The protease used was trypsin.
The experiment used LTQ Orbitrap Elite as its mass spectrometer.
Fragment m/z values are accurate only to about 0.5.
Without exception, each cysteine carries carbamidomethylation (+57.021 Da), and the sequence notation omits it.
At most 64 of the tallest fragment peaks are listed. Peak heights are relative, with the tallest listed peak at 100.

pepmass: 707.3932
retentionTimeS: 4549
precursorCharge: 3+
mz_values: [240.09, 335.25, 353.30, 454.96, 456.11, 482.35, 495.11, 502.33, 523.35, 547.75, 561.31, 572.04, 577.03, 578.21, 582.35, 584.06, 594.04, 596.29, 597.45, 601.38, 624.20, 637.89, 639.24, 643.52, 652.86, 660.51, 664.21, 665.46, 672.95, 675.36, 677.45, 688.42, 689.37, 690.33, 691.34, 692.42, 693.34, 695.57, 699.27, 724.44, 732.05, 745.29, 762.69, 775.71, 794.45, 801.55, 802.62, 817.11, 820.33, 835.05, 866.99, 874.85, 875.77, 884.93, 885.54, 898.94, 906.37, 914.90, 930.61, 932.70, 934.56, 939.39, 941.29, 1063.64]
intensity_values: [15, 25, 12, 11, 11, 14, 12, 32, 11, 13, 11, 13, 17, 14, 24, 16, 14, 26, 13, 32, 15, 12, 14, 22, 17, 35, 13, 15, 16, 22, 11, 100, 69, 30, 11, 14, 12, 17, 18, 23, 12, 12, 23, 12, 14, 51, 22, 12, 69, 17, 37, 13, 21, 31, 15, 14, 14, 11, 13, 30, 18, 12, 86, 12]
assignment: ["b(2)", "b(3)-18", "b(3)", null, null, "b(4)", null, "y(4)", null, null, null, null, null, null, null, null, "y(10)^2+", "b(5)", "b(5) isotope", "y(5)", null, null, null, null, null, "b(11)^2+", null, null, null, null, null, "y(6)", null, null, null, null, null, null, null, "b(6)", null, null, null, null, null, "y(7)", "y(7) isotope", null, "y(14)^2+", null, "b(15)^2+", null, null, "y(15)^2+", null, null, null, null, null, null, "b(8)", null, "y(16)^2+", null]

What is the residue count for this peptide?
Residue count: 18.

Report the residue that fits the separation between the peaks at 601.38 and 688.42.
The gap equals 87.04 and corresponds to serine (S), which has a residue mass of 87.03.

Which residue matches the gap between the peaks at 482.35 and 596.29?
Delta = 113.94; match: asparagine (N) (residue mass 114.04).

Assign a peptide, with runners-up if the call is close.
[Gln->pyro-Glu]-QKIENKPLQEQLSVNQIK
Confidence: secure
Other possibilities: none close

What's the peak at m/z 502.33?
Ion: y(4). m/z: 502.33. Corresponds to the last 4 residues (NQIK), charge 1+.

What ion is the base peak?
The peak at m/z 688.42 belongs to y(6), i.e. the last 6 residues (SVNQIK), charge 1+.

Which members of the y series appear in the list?
y4, y5, y6, y7, y10, y14, y15 and y16.